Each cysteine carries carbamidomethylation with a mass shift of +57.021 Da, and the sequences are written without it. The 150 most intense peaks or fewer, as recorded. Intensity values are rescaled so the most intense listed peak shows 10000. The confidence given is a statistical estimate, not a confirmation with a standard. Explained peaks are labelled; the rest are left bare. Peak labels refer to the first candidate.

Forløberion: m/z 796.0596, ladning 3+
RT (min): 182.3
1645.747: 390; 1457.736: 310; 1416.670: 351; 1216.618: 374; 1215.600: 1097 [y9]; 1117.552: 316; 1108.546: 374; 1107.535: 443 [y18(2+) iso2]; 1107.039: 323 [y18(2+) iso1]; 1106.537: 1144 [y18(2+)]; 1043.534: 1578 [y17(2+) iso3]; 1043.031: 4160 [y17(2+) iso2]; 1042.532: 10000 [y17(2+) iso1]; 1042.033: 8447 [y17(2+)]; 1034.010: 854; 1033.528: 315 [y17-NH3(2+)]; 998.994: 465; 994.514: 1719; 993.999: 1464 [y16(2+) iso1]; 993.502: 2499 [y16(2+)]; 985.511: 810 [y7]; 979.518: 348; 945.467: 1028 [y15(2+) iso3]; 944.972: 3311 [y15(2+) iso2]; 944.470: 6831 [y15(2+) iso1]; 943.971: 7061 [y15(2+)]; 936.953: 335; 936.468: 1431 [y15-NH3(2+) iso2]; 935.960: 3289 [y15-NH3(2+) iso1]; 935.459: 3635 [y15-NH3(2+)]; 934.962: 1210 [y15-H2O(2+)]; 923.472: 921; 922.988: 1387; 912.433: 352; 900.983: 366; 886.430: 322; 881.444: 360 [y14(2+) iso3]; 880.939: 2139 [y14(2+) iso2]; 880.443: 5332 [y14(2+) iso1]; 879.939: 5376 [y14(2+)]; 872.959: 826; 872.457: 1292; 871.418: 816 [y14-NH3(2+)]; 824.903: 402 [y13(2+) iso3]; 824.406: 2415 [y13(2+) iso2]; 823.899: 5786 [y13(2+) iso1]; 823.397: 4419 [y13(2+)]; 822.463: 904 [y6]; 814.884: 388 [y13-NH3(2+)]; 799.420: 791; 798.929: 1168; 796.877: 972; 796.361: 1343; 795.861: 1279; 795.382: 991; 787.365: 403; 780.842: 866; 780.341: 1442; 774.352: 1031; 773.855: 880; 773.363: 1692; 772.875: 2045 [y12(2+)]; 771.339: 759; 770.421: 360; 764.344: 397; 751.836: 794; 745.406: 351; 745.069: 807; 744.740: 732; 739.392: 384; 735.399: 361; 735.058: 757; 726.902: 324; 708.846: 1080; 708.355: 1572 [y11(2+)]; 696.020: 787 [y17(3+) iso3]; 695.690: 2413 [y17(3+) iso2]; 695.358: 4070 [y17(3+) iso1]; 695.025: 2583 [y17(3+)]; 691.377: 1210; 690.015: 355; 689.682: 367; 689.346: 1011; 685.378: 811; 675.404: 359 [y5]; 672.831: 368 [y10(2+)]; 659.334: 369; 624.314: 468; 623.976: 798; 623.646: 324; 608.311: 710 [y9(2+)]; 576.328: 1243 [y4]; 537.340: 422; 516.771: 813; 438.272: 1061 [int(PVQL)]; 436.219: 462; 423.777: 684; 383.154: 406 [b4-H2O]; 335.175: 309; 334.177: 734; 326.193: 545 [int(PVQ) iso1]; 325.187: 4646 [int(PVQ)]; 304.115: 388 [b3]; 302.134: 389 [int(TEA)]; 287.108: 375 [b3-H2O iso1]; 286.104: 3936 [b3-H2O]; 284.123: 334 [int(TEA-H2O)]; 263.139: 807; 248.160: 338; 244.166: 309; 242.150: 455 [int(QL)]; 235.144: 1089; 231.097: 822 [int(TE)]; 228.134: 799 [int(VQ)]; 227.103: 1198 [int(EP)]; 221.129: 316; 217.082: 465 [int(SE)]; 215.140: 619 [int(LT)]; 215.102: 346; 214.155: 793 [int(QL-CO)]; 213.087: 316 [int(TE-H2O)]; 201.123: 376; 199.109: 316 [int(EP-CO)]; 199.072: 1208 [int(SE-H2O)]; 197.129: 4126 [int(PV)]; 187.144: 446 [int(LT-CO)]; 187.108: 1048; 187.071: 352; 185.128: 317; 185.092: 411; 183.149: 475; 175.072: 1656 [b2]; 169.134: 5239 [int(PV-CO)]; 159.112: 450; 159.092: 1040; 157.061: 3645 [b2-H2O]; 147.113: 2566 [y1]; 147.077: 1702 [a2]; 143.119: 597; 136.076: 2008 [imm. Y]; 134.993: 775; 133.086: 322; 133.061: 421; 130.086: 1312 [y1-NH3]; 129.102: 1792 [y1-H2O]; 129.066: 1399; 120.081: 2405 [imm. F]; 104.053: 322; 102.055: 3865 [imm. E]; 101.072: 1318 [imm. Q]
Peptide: SSEPVQLTEAETEYFVRCIK (very high, 99%)
Modified residues: only the fixed ones
Molecular formula: C104H164N26O36S
Precursor mass error: +2.0 ppm
Cleavages seen: 15 of 19
Neutral mass: 2385.157 Da
Stretches of unproven order: T12-E13, R17-I19

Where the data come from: Sample source (organism): Homo sapiens. Conditions of this sample: material: colorectal tissue, microdissected cells (FFPE); clinical group: cancer. Digestion protease: trypsin. Peptide fragmentation: HCD.